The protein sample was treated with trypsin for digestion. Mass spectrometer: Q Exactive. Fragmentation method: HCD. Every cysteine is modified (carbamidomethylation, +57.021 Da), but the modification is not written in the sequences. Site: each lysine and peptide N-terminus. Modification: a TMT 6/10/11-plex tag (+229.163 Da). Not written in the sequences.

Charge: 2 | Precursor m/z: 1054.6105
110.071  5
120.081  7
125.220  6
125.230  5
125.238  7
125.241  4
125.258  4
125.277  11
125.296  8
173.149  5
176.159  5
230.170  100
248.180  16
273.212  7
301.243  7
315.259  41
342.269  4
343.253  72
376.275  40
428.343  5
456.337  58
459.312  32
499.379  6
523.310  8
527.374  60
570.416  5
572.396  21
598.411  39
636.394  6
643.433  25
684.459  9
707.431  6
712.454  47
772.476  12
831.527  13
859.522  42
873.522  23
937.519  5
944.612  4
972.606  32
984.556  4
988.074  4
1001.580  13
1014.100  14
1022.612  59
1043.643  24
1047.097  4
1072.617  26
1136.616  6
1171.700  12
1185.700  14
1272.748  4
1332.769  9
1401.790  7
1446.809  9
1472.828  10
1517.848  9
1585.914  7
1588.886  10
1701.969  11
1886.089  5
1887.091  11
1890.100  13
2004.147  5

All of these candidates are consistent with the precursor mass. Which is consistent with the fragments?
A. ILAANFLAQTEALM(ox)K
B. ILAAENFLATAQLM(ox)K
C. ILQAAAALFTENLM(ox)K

Choice A (ILAANFLAQTEALM(ox)K). For the b and y ions, the match counts are 19 for A, 9 for B and 7 for C.

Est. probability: 99%
Interpreted peaks: 120.081 imm. F | 230.170 tag ion | 315.259 a1 | 343.253 b1 | 376.275 y1 | 428.343 a2 | 456.337 b2 | 459.312 y2-CH4SO | 499.379 a3 | 523.310 y2 | 527.374 b3 | 570.416 a4 | 572.396 y3-CH4SO | 598.411 b4 | 636.394 y3 | 643.433 y4-CH4SO | 684.459 a5 | 707.431 y4 | 712.454 b5 | 772.476 y5-CH4SO | 831.527 a6 | 859.522 b6 | 873.522 y6-CH4SO | 937.519 y6 | 944.612 a7 | 972.606 b7 | 1001.580 y7-CH4SO | 1022.612 p-CH4SO²⁺ | 1043.643 b8 | 1072.617 y8-CH4SO | 1136.616 y8 | 1171.700 b9 | 1185.700 y9-CH4SO | 1272.748 b10 | 1332.769 y10-CH4SO | 1401.790 b11 | 1446.809 y11-CH4SO | 1472.828 b12 | 1517.848 y12-CH4SO | 1585.914 b13 | 1588.886 y13-CH4SO | 1701.969 y14-CH4SO